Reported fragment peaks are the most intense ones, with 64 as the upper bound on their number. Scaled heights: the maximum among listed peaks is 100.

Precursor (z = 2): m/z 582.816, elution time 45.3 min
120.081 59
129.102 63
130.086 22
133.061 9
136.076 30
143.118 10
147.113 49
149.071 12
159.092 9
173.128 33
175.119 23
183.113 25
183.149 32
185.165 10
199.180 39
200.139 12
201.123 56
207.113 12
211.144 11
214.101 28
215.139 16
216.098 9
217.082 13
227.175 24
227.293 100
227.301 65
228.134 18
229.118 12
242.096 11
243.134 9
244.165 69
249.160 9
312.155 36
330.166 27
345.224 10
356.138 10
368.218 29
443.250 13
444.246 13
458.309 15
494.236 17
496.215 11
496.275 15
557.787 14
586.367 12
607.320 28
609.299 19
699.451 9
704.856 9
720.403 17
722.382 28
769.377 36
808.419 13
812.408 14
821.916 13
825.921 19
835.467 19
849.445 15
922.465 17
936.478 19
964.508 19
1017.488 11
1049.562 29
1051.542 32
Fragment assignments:
m/z 496.22: y(5)
m/z 609.30: y(6) +L
m/z 722.38: y(7) +L
m/z 835.47: y(8) +I
m/z 964.51: y(9) +E
m/z 1051.54: y(10) +S
m/z 201.12: b(2) +IS
m/z 330.17: b(3) +E
m/z 443.25: b(4) +I
m/z 1049.56: b(10)
m/z 183.11: b(2)-H2O
m/z 312.16: b(3)-H2O
m/z 173.13: a(2)
Peptide call: ISEILLDHGAP, 99%
PTMs: none | Elemental formula: C52H85N13O17 | Monoisotopic mass: 1163.6186 Da | Share of listed intensity explained: 24% | Bond coverage: 7 of 10 | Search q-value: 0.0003 | Source protein: Ankyrin-1 (ANK1, P16157) | Measured neutral mass: 1163.617 Da | Residues whose order the peaks leave open: D7-A10

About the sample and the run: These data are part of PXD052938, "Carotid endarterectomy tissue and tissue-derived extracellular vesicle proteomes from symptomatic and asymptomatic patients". The sample was sourced from Homo sapiens. Proteolysis: trypsin. Fragmentation: HCD; instrument: Orbitrap Exploris 480.